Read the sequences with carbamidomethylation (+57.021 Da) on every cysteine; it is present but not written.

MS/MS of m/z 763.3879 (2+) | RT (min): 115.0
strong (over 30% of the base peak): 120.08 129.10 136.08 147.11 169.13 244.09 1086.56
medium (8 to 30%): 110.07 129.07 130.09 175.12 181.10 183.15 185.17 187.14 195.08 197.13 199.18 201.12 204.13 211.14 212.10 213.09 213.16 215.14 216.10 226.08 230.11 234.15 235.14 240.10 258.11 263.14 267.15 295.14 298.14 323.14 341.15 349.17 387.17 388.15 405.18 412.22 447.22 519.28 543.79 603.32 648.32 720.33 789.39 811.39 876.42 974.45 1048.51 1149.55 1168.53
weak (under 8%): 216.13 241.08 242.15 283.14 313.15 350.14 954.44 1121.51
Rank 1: ENPVPLSWGVGEGGK, 99%
Modified residues: none | Molecular formula: C68H104N18O22 | Bond coverage: 9 of 14 | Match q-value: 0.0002 | Organism: Caenorhabditis elegans
Peaks accounted for:
  129.10 y1-H2O
  130.09 y1-NH3
  147.11 y1
  204.13 y2
  216.10 a2
  226.08 b2-H2O
  244.09 b2
  313.15 a3
  323.14 b3-H2O
  341.15 b3
  447.22 y5
  543.79 y11 2+
  603.32 y7
  789.39 y8
  876.42 y9
  1086.56 y11

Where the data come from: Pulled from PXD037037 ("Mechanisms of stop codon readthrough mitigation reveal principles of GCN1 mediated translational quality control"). The study covers Caenorhabditis elegans and Homo sapiens. The digest was prepared with trypsin. MS instrument: Q Exactive HF | fragmentation: HCD.